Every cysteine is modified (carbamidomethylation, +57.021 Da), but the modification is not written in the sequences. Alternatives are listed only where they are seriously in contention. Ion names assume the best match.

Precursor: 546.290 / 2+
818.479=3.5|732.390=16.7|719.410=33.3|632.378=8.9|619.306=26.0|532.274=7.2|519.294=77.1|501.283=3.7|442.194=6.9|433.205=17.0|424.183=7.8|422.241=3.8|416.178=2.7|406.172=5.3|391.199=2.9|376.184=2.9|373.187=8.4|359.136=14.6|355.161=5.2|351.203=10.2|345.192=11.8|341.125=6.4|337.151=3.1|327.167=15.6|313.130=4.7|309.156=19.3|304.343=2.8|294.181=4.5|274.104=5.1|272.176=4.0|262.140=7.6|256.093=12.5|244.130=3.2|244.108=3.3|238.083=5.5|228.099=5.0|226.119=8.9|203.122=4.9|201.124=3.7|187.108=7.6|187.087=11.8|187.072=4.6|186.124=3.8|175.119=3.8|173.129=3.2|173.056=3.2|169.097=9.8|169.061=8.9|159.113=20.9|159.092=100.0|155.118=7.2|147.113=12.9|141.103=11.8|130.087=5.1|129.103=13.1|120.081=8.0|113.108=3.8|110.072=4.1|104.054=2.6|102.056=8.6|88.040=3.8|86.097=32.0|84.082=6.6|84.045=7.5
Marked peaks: 147.113 (y1 +K); 294.181 (y2 +F); 351.203 (y3 +G); 422.241 (y4 +A); 519.294 (y5 +P); 632.378 (y6 +I); 719.410 (y7 +S); 818.479 (y8 +V); 187.072 (b2 +EG); 274.104 (b3 +S); 129.103 (y1-H2O); 130.087 (y1-NH3); 169.061 (b2-H2O); 256.093 (b3-H2O); 355.161 (b4-H2O); 442.194 (b5-H2O); 102.056 (a1); 226.119 (PAG internal); 244.130 (GSV internal); 373.187 (PAGF internal); 84.045 (E-H2O immonium); 84.082 (K-NH3 immonium); 86.097 (L/I immonium); 120.081 (F immonium)
Possible peptides:
1. EGSVSIPAGFK	secure
Modified residues: none
Monoisotopic mass: 1090.5659 Da
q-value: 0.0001
Precursor neutral mass: 1090.565 Da
Residues the ladder does not order: E1-G2

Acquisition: Cleavage enzyme: trypsin. The peptides were measured on Q Exactive.